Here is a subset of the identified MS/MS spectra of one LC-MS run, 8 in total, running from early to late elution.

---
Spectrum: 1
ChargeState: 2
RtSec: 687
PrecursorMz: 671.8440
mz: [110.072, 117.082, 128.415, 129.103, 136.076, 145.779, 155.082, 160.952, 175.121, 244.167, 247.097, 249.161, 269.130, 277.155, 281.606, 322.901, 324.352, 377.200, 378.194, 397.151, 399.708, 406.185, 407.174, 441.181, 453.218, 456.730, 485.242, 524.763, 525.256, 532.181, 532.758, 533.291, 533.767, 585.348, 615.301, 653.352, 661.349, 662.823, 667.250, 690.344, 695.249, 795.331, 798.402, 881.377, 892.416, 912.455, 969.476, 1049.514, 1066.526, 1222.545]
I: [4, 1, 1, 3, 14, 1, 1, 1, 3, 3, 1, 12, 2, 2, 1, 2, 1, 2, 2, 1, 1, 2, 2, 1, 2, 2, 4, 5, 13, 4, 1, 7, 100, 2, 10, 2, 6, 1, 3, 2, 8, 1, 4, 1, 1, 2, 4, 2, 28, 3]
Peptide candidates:
1) LYPGNHQGVMAR, probability 99%
Modifications: none
Backbone bonds with an ion: 9 of 11
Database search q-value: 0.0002
Protein match: 23S rRNA (Guanosine(2251)-2'-O)-methyltransferase RlmB (C3Y92_03130, A0A4P6HQK9)
Fragment annotation: 110.072 = Imm-H, 136.076 = Imm-Y, 155.082 = internal PG, 175.121 = y1, 249.161 = a2, 277.155 = b2, 377.200 = y3, 399.708 = y7++, 406.185 = internal PGNH, 456.730 = y8++, 485.242 = y9++, 525.256 = y10-NH3++, 533.291 = y5, 533.767 = y10++, 615.301 = y11++, 661.349 = y6, 798.402 = y7, 912.455 = y8, 969.476 = y9, 1049.514 = y10-NH3, 1066.526 = y10

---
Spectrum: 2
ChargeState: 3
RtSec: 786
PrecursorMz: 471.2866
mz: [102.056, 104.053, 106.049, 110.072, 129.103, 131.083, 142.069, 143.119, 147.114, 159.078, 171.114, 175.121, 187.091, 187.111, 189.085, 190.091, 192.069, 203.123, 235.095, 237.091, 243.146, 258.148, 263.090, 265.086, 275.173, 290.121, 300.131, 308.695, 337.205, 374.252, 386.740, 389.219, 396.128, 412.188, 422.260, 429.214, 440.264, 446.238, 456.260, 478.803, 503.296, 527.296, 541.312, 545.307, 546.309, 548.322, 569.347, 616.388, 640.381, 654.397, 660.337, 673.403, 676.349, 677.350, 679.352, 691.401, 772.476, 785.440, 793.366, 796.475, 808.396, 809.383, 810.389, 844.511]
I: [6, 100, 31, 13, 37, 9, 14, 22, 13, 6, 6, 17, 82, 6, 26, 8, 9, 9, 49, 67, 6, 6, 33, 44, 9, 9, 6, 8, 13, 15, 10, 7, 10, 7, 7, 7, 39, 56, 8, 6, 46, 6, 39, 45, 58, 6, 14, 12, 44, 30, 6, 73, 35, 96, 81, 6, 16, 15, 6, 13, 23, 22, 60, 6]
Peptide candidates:
1) GGNKVLAVGLEAKR, probability 99%
Modifications: none
Backbone bonds with an ion: 8 of 13
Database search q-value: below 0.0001
Protein match: Cell shape-determining protein MreB (mreB, A0A4P6HS81)
Fragment annotation: 102.056 = Imm-E, 175.121 = y1, 243.146 = y4-H2O++, 308.695 = y5++, 337.205 = y6++, 374.252 = y3, 386.740 = y7++, 422.260 = y8++, 456.260 = b5, 478.803 = y9++, 503.296 = y4, 569.347 = b6, 616.388 = y5, 640.381 = b7, 673.403 = y6, 772.476 = y7, 796.475 = b9
Probable co-eluting peptide: MMMVGNQK [z=2] - 147.114 = y1, 263.090 = b2, 275.173 = y2, 389.219 = y3, 446.238 = y4, 545.307 = y5, 676.349 = y6

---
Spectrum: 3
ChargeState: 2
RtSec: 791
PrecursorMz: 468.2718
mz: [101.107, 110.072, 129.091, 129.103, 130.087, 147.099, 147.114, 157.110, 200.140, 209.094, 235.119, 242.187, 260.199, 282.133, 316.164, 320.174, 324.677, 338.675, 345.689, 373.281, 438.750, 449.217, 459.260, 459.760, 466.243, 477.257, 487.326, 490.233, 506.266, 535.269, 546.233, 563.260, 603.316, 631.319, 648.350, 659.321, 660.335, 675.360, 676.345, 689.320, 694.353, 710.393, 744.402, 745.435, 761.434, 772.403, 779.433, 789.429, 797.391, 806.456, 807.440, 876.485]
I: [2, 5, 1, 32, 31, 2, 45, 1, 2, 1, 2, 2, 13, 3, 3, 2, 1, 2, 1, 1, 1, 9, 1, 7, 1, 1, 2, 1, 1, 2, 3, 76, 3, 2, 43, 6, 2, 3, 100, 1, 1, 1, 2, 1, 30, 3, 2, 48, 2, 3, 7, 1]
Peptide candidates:
1) RYENLLK, probability 99%
Modifications: none
Backbone bonds with an ion: 6 of 6
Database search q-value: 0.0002
Protein match: Periplasmic chaperone PpiD (C3Y92_03140, A0A4P6HMG5)
Fragment annotation: 101.107 = Imm-K, 129.103 = y1-H2O, 130.087 = y1-NH3, 147.114 = y1, 242.187 = y2-H2O, 260.199 = y2, 282.133 = b4++, 320.174 = b2, 338.675 = b5++, 373.281 = y3, 449.217 = b3, 459.760 = precursor-NH3++, 487.326 = y4, 535.269 = a4, 546.233 = b4-NH3, 563.260 = b4, 648.350 = a5, 659.321 = b5-NH3, 676.345 = b5, 761.434 = a6, 772.403 = b6-NH3, 779.433 = y6, 789.429 = b6

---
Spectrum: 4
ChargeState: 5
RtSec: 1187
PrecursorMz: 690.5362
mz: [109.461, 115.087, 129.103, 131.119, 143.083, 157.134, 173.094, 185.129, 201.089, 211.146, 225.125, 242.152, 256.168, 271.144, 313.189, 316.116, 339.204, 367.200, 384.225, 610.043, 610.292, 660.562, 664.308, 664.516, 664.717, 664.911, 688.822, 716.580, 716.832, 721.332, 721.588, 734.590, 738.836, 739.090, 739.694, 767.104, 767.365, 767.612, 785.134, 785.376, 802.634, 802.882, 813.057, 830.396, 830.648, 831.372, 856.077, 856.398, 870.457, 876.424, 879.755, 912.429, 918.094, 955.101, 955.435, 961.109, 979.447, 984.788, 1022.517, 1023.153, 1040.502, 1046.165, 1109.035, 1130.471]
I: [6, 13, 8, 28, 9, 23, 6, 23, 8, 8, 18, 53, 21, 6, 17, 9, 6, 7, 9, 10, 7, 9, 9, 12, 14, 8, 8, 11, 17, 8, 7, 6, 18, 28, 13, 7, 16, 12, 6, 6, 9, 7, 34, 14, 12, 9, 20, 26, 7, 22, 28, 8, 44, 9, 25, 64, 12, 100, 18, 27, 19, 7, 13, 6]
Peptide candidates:
1) IQAALAEDAEGYHGSLAPKDRPTPEPERADED, probability 90%
Modifications: none
Backbone bonds with an ion: 12 of 31
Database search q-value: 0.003
Protein match: Uncharacterized protein (C3Y92_13665, A0A4V0YR14)
Fragment annotation: 115.087 = internal AA-CO, 143.083 = internal AA, 157.134 = internal AL-CO, 173.094 = internal AE-CO, 185.129 = internal AL, 201.089 = internal AE, 225.125 = b2-NH3, 242.152 = b2, 256.168 = internal AAL, 271.144 = internal QAA, 313.189 = b3, 316.116 = internal AED, 367.200 = b4-NH3, 384.225 = b4, 739.694 = y20+++, 813.057 = y22+++, 856.077 = y23+++, 876.424 = y15++, 879.755 = y24+++, 918.094 = y25+++, 961.109 = y26+++, 984.788 = y27+++, 1040.502 = y19++, 1046.165 = y29+++, 1109.035 = y20++

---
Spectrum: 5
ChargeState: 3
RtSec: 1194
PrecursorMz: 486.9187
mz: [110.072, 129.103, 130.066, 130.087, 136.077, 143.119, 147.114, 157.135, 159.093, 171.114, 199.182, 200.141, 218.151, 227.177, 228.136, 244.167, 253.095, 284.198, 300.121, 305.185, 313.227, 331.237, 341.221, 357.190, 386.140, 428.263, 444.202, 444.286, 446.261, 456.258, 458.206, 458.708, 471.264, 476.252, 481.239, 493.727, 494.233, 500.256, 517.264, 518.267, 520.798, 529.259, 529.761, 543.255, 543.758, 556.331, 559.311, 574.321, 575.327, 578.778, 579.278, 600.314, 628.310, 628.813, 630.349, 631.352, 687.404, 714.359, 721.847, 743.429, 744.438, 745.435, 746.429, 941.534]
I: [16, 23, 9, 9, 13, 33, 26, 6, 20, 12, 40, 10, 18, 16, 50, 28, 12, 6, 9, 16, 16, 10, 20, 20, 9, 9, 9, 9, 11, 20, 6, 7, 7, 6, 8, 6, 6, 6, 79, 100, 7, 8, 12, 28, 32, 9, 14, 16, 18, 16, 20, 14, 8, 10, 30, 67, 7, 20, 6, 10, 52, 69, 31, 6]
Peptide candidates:
1) REAVSGNWDSLPK, probability 99%
Modifications: none
Backbone bonds with an ion: 8 of 12
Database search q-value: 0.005
Protein match: FMN-binding glutamate synthase family protein (C3Y92_08075, A0A4P6HPT4)
Fragment annotation: 129.103 = y1-H2O, 130.087 = y1-NH3, 147.114 = y1, 159.093 = Imm-W, 244.167 = y2, 357.190 = b3, 428.263 = a4, 444.286 = y4, 456.258 = b4, 481.239 = precursor-NH3+++, 559.311 = y5, 600.314 = b6, 714.359 = b7
Probable co-eluting peptide: GGIIIPDSAK [z=2] - 218.151 = y2, 228.136 = b3, 305.185 = y3, 341.221 = b4, 517.264 = y5, 630.349 = y6

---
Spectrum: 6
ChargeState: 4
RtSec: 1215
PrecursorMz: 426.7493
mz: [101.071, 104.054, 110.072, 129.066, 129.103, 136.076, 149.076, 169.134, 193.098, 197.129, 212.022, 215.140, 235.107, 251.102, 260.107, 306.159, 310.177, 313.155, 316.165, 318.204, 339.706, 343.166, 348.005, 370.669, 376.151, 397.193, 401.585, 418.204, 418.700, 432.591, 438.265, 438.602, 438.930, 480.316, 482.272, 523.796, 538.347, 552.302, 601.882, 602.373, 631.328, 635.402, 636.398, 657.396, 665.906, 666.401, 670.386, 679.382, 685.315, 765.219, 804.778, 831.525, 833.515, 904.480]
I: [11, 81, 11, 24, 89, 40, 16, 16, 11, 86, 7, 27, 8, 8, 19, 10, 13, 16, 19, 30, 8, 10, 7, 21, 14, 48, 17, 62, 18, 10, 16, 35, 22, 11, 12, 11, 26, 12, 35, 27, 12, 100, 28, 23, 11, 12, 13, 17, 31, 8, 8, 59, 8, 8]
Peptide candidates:
1) EIMQSGVKPVPLHLR, probability 90%
Modifications: none
Backbone bonds with an ion: 6 of 14
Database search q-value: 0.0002
Protein match: Replication-associated recombination protein A (C3Y92_08330, A0A4P6HJG1)
Fragment annotation: 101.071 = Imm-Q, 104.054 = Imm-M, 110.072 = Imm-H, 215.140 = a2, 318.204 = y5++, 401.585 = y11+++, 480.316 = y8++, 538.347 = y4, 601.882 = y11++, 635.402 = y5, 657.396 = y12-NH3++, 665.906 = y12++, 831.525 = y7

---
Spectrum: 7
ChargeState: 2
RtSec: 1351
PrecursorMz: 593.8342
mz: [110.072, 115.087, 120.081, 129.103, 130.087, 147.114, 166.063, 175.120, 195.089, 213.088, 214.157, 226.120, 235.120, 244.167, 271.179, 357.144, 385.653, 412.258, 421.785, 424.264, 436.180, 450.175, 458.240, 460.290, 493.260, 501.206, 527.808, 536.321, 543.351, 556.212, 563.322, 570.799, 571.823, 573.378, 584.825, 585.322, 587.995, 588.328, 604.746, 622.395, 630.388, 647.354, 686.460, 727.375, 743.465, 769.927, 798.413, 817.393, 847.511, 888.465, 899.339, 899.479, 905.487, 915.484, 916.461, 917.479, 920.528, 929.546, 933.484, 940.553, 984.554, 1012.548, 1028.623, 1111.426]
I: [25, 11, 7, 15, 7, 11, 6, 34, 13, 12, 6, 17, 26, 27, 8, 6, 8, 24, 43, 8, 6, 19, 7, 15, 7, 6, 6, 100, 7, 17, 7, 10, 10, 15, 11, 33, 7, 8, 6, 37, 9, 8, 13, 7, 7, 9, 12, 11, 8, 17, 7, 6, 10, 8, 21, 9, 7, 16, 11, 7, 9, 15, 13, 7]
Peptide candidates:
1) DNDRLLATLR, probability 99%
Modifications: none
Backbone bonds with an ion: 7 of 9
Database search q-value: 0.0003
Protein match: UvrABC system protein A (C3Y92_07605, A0A4P6HMB8)
Fragment annotation: 175.120 = y1, 271.179 = y2-NH3, 421.785 = y7++, 460.290 = y4, 501.206 = b4, 527.808 = y9-NH3++, 536.321 = y9++, 573.378 = y5, 584.825 = precursor-H2O++, 585.322 = precursor-NH3++, 686.460 = y6, 727.375 = b6, 798.413 = b7, 984.554 = a9, 1012.548 = b9
Probable co-eluting peptide: GHEHHDGEPDPHVWLSPSLVK [z=4] - 147.114 = y1, 195.089 = b2, 543.351 = y5, 630.388 = y6, 899.339 = b8, 929.546 = y8, 1028.623 = y9, 1111.426 = b10

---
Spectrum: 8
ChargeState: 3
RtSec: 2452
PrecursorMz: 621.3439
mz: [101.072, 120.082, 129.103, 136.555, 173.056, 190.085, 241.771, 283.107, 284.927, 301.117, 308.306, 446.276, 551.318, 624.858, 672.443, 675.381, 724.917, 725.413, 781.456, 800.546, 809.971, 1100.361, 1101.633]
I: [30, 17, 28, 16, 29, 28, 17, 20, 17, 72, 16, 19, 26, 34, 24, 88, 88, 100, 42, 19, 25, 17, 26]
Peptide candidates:
1) DGQIVTFDADKILSAIR, probability 99%
Modifications: none
Backbone bonds with an ion: 9 of 16
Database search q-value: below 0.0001
Protein match: Ribonucleoside triphosphate reductase (C3Y92_01000, A0A4P6HQ04)
Fragment annotation: 101.072 = Imm-Q, 120.082 = Imm-F, 173.056 = b2, 283.107 = b3-H2O, 301.117 = b3, 446.276 = y4, 551.318 = y10++, 624.858 = y11++, 672.443 = y6, 675.381 = y12++, 724.917 = y13++, 725.413 = y13++ isotope, 781.456 = y14++, 800.546 = y7, 1101.633 = y10

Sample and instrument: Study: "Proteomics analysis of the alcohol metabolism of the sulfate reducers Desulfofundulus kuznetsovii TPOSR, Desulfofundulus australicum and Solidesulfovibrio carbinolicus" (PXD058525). The sample: material: cells; genotype: wild type; treatment: electron donor: ethanol; dose: 20 mM; medium: sulfate basal medium with cobalt and vitamin B12; time: mid-exponential phase. Digestion was done with trypsin. How were the spectra acquired? On Orbitrap Exploris 480, using HCD.